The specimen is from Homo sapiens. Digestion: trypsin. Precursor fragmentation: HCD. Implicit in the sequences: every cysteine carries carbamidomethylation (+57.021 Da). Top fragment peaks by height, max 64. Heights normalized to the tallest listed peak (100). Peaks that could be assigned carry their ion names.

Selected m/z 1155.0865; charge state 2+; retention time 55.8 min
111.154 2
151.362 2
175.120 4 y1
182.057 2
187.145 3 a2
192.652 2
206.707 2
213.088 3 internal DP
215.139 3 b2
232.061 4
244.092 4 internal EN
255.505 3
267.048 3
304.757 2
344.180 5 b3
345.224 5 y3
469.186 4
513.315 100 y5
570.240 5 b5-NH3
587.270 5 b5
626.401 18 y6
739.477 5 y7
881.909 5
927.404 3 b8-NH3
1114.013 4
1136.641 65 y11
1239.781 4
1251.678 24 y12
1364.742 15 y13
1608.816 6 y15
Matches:
  TLENELDELDPDNALLPAGLR isolated at M+1 [0.90]
Chemical formula: C99H162N26O37
Intensity explained: 87%
Taxon: Homo sapiens
Measured neutral mass: 2308.158 Da (M+1 peak)